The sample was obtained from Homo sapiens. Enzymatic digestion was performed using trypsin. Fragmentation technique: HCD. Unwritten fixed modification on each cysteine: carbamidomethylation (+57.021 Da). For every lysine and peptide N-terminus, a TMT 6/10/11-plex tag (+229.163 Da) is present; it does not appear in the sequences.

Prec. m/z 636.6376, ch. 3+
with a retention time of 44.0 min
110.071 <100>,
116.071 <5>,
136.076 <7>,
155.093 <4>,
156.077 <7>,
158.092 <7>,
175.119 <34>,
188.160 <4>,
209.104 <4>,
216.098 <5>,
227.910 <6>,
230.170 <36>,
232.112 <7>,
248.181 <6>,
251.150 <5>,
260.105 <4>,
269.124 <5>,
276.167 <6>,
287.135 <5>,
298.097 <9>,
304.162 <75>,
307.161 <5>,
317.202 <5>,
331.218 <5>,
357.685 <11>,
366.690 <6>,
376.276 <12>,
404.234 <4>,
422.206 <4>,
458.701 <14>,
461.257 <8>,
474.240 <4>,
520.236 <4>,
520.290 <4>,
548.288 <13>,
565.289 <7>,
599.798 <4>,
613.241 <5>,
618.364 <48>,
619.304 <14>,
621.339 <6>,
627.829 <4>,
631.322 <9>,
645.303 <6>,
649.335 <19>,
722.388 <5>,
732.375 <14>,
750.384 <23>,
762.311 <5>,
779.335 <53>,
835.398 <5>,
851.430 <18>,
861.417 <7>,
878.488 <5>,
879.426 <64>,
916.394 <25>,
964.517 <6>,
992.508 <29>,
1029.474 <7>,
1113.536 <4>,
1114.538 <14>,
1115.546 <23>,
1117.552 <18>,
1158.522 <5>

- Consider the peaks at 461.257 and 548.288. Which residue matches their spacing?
  With a residue mass of 87.032, serine (S) matches the gap of 87.031.

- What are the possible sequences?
  * SSGSTTELHCVTDER | 99%

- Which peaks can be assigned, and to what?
  175.12 -> y1 | 304.16 -> y2 | 520.24 -> y4 | 619.30 -> y5 | 779.34 -> y6 | 916.39 -> y7 | 458.70 -> y7++ | 1029.47 -> y8 | 1158.52 -> y9 | 317.20 -> b1 | 404.23 -> b2 | 461.26 -> b3 | 548.29 -> b4 | 649.34 -> b5 | 750.38 -> b6 | 879.43 -> b7 | 992.51 -> b8 | 565.29 -> b9++ | 645.30 -> b10++ | 158.09 -> y1-NH3 | 287.14 -> y2-NH3 | 762.31 -> y6-NH3 | 631.32 -> b5-H2O | 732.38 -> b6-H2O | 861.42 -> b7-H2O | 520.29 -> a4 | 621.34 -> a5 | 722.39 -> a6 | 851.43 -> a7 | 964.52 -> a8 | 232.11 -> int(CV-CO) | 251.15 -> int(LH) | 260.11 -> int(CV) | 298.10 -> int(HC) | 110.07 -> imm H | 230.17 -> intact tag